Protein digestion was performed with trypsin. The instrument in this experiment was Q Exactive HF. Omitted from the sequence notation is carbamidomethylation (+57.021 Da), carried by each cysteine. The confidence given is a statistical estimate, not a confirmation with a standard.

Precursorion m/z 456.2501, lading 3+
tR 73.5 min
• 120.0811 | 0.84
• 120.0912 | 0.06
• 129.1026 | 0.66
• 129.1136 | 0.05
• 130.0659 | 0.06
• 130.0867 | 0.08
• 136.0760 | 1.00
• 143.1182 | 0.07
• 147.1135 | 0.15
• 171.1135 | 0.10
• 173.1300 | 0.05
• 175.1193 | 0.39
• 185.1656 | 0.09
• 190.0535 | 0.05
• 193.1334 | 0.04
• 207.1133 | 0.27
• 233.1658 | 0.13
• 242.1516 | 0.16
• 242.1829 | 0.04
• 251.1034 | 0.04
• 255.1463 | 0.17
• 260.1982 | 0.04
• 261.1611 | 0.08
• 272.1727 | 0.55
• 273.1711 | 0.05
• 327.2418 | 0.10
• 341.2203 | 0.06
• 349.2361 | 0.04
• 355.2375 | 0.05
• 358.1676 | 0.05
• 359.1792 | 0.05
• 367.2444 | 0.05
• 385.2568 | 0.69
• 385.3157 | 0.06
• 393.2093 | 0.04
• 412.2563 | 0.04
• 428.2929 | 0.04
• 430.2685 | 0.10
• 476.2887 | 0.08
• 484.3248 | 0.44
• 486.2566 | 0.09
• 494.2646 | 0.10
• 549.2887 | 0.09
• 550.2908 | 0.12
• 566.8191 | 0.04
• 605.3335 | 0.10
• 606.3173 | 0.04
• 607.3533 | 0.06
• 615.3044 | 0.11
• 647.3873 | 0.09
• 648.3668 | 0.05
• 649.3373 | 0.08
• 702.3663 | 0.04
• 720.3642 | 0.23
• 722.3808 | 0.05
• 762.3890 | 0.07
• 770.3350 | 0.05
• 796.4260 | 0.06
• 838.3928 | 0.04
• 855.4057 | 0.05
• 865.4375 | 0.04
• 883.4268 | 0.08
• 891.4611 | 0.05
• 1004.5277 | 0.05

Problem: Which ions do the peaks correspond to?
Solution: 120.08 -> F immonium | 129.11 -> R immonium | 136.08 -> Y immonium | 175.12 -> y1 | 193.13 -> y3++ | 207.11 -> a2 | 255.15 -> y2-NH3 | 272.17 -> y2 | 367.24 -> y3-H2O | 385.26 -> y3 | 476.29 -> b4 | 484.32 -> y4 | 486.26 -> int. KIED | 494.26 -> y8-NH3++ | 566.82 -> y9++ | 605.33 -> b5 | 647.39 -> y5 | 720.36 -> b6 | 883.43 -> b7 | 891.46 -> y7 | 1004.53 -> y8

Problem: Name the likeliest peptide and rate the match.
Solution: {"SFKIEDYVLPR": "99%"}

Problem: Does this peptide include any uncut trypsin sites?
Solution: Yes, 1: after K3.

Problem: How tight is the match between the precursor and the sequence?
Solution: The computed m/z is 456.2504; the error is therefore -0.6 ppm.